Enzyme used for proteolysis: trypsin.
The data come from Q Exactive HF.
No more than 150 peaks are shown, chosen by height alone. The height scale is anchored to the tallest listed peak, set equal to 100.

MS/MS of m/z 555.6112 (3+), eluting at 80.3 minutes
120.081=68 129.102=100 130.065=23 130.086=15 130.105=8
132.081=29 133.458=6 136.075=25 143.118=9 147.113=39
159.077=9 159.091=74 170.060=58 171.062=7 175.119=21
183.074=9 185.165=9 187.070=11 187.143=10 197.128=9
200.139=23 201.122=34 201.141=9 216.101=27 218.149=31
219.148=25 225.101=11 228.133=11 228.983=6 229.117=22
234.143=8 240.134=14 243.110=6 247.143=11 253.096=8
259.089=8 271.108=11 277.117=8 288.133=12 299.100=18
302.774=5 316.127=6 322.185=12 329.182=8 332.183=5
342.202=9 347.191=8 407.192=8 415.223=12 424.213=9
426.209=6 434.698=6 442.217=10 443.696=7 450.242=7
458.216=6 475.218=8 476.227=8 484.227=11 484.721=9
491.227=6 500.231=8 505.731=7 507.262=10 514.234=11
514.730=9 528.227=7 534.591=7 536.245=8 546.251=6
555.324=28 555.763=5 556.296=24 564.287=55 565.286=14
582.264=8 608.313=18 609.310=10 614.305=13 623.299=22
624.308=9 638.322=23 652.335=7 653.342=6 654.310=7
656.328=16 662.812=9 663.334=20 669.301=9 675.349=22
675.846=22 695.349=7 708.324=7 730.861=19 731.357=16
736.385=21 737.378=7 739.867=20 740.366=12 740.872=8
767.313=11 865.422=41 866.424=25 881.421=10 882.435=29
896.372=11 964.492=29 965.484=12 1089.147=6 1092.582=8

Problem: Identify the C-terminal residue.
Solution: Lysine (K).

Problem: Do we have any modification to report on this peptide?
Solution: No.

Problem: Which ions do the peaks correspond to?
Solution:
y1 +K: 147.113
y2 +A: 218.149
y3 +E: 347.191
y4 +E: 476.227
y5 +F: 623.299
y6 +L: 736.385
y7 +E: 865.422
y8 +V: 964.492
y9 +K: 1092.582
y12^2 +GAE: 675.349
y13^2 +E: 739.867
b2 +WE: 316.127
y1-18: 129.102
y1-17: 130.086
y2-18: 200.139
y2-17: 201.122
y3-18: 329.182
y4-18: 458.216
y7-18^2: 424.213
y11-17^2: 638.322
y13-18^2: 730.861
a2: 288.133
int VEL: 342.202
imm(F): 120.081
imm(W): 159.091
y1-18 13C: 130.105
y5 13C: 624.308
y12^2 13C: 675.846
y13-18^2 13C: 731.357
y13^2 13C: 740.366
y13^2 13C2: 740.872
y7 13C: 866.424

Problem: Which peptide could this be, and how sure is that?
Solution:
- WEGAEKVELFEEAK, probability 99%

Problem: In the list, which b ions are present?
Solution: b2.

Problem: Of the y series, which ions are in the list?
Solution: y1, y2, y3, y4, y5, y6, y7, y8, y9, y12 and y13.

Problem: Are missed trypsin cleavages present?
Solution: Missed sites: 1, after K6.

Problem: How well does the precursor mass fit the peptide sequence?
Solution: Calculation gives m/z 555.6104, hence an error of +1.5 ppm.